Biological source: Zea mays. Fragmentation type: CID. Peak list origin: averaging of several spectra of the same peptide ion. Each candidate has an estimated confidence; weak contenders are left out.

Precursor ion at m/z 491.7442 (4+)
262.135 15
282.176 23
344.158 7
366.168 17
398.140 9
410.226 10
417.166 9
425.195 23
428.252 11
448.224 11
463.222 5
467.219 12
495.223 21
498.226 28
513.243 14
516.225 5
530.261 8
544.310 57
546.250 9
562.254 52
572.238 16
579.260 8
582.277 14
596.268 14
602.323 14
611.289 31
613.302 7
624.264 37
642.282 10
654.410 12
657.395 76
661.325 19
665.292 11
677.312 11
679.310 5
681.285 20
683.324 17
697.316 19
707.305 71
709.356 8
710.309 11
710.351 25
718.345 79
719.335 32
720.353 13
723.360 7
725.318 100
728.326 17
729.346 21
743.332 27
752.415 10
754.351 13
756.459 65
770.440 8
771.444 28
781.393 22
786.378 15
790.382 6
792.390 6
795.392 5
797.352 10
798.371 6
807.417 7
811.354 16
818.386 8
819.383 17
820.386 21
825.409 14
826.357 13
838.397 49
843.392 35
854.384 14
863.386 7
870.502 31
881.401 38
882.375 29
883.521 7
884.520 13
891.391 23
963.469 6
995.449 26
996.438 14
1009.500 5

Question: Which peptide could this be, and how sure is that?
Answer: EFVHETLLNYGVHYDK (firm)

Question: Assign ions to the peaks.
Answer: 725.32: b6-H2O; 718.35: y6; 562.25: y4; 838.40: b7-H2O; 881.40: y7; 624.26: b5-H2O; 843.39: b14-NH3++; 498.23: y8++; 743.33: b6; 995.45: y8; 425.20: y3; 495.22: b4-H2O; 661.33: y5; 366.17: internal-VHE; 262.14: y2; 786.38: y13-NH3++; 996.44: y8 iso1; 513.24: b4; 467.22: internal-VHET; 642.28: b5; 546.25: y9-NH3++; 530.26: y13+++; 863.39: y7-H2O

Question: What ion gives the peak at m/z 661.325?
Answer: That peak, m/z 661.325, is y5: the last 5 residues (VHYDK), charge 1+.

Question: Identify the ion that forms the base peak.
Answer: Peak m/z 725.318 -> b6-H2O: the first 6 residues (EFVHET), charge 1+ after loss of water.

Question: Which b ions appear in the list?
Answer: b4, b5 and b6.

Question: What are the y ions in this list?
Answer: y2, y3, y4, y5, y6, y7, y8 and y13.